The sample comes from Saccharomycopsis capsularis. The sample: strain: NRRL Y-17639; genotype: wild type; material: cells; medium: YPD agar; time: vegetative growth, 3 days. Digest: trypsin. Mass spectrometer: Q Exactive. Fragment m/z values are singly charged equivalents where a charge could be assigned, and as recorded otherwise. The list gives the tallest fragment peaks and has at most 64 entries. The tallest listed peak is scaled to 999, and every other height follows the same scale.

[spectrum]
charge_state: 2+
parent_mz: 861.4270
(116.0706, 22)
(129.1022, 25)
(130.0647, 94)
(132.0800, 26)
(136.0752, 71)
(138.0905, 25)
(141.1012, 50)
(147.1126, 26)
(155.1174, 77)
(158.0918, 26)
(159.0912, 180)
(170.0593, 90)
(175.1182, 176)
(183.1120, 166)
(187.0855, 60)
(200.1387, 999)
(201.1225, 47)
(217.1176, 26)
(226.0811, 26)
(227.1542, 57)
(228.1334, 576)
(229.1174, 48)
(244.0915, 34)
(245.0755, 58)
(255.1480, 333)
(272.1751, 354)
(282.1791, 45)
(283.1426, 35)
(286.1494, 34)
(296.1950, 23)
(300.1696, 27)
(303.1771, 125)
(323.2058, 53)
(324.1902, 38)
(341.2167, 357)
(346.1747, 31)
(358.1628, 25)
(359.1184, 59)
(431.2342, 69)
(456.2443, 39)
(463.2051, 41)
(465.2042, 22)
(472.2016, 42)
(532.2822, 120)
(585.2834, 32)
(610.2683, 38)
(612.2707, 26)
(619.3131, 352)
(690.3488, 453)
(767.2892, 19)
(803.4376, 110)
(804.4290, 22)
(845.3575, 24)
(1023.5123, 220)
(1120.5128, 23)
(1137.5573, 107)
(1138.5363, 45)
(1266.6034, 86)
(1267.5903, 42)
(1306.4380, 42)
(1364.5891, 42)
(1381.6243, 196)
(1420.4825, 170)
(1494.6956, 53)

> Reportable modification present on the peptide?
None to report.

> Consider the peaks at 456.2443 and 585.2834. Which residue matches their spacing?
For a gap of 129.0391, the match is glutamate (E), with residue mass 129.0426.

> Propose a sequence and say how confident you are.
NLIDENYGLASTQQR
Estimated confidence: confident, 99%

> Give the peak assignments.
136.0752 is Y immonium | 158.0918 is y1-NH3 | 175.1182 is y1 | 200.1387 is a2 | 201.1225 is ID-CO internal | 226.0811 is EN-H2O internal | 228.1334 is b2 | 229.1174 is ID internal | 244.0915 is EN internal | 245.0755 is DE internal | 286.1494 is y2-NH3 | 303.1771 is y2 | 323.2058 is b3-H2O | 324.1902 is b3-NH3 | 341.2167 is b3 | 359.1184 is DEN internal | 431.2342 is y3 | 456.2443 is b4 | 472.2016 is IDEN internal | 532.2822 is y4 | 585.2834 is b5 | 619.3131 is y5 | 690.3488 is y6 | 803.4376 is y7 | 845.3575 is b7-NH3 | 1023.5123 is y9 | 1137.5573 is y10 | 1266.6034 is y11 | 1364.5891 is y12-NH3 | 1381.6243 is y12 | 1494.6956 is y13

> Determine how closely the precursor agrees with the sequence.
m/z (calc) = 861.4263; error = +0.8 ppm.

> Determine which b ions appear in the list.
b2, b3, b4 and b5.

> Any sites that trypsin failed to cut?
The peptide contains none.